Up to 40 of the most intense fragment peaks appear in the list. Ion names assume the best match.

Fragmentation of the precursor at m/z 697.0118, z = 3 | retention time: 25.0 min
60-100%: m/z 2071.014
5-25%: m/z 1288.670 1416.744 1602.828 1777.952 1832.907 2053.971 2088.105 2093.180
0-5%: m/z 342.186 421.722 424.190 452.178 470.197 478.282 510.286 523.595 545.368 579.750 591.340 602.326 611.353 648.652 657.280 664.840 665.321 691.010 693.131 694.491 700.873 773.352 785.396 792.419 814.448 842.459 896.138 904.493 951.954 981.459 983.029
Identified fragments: [(1288.670, "y11"), (1416.744, "y12"), (1602.828, "y13"), (1832.907, "y15"), (842.459, "y7-H2O"), (421.722, "y7-H2O++"), (470.197, "b4-NH3"), (691.010, "precursor-H2O+++"), (342.186, "internal-GQR")]
Candidate peptides:
1. QQTEWQSGQRW(+15.99)ELALGR - doubtful
2. QQTEW(+15.99)QSGQRWELALGR - doubtful

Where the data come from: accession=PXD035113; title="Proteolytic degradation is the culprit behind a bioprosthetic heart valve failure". Sample origin: Homo sapiens. The sample was digested using trypsin. Mass spectrometer used: maXis.